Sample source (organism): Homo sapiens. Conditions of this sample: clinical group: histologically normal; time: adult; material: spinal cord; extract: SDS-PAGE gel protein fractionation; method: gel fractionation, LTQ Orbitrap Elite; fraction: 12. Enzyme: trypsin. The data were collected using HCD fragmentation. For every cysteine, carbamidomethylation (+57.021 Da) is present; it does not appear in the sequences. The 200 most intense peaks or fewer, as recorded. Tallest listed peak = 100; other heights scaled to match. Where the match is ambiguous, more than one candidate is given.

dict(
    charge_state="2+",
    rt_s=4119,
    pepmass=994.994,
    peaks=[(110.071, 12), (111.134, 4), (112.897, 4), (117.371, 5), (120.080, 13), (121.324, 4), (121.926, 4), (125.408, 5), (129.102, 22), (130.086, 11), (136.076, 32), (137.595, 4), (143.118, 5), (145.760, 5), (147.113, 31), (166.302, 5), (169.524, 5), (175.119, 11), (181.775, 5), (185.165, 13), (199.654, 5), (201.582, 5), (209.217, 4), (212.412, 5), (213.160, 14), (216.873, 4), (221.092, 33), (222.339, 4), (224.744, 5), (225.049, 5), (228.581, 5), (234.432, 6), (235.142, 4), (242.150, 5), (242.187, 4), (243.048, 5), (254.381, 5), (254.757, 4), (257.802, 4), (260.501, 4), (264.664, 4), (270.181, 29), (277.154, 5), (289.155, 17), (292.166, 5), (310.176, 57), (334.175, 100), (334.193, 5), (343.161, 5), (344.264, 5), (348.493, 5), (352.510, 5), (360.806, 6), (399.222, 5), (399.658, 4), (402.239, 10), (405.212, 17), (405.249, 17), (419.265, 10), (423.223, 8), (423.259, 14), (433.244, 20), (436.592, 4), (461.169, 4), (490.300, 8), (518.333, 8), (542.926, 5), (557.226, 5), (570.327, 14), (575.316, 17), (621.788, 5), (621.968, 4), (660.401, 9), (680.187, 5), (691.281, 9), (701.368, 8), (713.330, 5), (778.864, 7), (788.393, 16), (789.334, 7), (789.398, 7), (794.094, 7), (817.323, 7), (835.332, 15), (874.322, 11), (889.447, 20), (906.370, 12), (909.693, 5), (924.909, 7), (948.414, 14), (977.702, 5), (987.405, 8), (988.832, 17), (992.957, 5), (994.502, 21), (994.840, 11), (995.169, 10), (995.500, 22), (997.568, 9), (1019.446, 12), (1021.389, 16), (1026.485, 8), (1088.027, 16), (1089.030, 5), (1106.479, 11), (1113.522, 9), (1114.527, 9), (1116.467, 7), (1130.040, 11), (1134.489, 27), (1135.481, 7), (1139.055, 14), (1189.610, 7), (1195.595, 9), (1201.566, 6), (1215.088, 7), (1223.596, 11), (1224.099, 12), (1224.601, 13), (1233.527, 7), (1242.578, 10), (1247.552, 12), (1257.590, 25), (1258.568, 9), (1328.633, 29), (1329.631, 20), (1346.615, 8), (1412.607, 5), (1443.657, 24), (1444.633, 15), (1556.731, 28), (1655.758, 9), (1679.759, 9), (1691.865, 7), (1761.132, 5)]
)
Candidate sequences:
1) YGIVLDAGSSHTSMFIYK | firm
Modifications: none | Molecular formula: C91H137N21O27S | Calculated monoisotopic mass: 1987.9713 Da | Protein match: Ectonucleoside triphosphate diphosphohydrolase 2 (ENTPD2, Q9Y5L3) | Residues: 40-57 | Protein's organism: Homo sapiens | Precursor neutral mass: 1987.973 Da
Peaks accounted for: 147.11 y1; 310.18 y2; 423.26 y3; 570.33 y4; 701.37 y5; 788.39 y6; 889.45 y7; 1257.59 y11; 1328.63 y12; 1443.66 y13; 1556.73 y14; 221.09 b2; 334.18 b3; 433.24 b4; 129.10 y1-H2O; 130.09 y1-NH3; 292.17 y2-H2O; 405.25 y3-H2O; 713.33 y13-H2O++; 185.17 internal IV-CO; 213.16 internal IV; 270.18 internal GIV; 277.15 internal IY; 399.22 internal VLDA; 110.07 imm H; 120.08 imm F; 136.08 imm Y; 789.40 y6 iso1; 1329.63 y12 iso1